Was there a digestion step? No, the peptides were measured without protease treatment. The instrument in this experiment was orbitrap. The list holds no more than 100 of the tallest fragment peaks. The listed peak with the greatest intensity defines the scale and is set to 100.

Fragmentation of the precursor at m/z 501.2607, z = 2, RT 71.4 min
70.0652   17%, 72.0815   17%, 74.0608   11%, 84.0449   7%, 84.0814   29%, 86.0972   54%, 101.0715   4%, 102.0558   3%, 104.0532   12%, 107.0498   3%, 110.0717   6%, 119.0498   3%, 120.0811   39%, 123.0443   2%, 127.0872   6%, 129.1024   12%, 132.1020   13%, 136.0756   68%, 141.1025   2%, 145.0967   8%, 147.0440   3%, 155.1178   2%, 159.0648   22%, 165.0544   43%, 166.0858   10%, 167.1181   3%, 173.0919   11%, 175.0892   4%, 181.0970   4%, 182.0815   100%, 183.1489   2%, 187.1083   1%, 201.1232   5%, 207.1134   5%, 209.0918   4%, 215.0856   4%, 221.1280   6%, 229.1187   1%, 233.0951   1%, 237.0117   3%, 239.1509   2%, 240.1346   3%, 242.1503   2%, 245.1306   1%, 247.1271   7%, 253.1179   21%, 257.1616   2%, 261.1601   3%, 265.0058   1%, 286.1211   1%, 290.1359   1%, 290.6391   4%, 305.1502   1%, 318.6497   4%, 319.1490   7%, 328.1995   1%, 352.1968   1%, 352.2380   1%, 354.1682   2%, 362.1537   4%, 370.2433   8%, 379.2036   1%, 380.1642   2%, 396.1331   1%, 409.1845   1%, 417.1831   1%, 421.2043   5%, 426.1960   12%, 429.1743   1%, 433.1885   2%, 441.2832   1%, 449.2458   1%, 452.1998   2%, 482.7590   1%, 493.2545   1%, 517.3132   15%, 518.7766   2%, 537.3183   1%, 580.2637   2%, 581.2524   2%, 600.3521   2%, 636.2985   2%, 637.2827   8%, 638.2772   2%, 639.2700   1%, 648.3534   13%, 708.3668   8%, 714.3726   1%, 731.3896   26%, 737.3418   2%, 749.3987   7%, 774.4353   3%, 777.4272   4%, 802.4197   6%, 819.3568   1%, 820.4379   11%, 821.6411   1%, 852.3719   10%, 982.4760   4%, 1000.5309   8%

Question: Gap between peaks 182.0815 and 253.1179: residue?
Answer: Subtraction gives 71.0364, which matches the residue mass of alanine (A) (71.0371).

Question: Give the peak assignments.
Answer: 74.0608: immonium T; 84.0449: immonium Q-NH3; 84.0814: immonium K-NH3; 86.0972: immonium L/I; 101.0715: immonium Q; 104.0532: immonium M; 120.0811: immonium F; 136.0756: immonium Y; 145.0967: TA-CO internal; 173.0919: TA internal; 182.0815: y1; 215.0856: MT-H2O internal; 233.0951: MT internal; 239.1509: b2-H2O; 240.1346: b2-NH3; 242.1503: QL internal; 253.1179: y2; 257.1616: b2; 261.1601: LF internal; 352.2380: b3-H2O; 354.1682: y3; 362.1537: FMT-H2O internal; 370.2433: b3; 380.1642: FMT internal; 517.3132: b4; 648.3534: b5; 731.3896: b6-H2O; 749.3987: b6; 802.4197: b7-H2O; 820.4379: b7

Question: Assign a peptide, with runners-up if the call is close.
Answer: KQLFMTAY
Est. probability: 99%
Alternatives: n/a

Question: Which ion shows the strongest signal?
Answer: The m/z 182.0815 peak is y1, meaning the last residue (Y), charge 1+.

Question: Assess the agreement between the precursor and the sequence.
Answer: The calculated m/z equals 501.2599; accordingly, the error equals +1.7 ppm.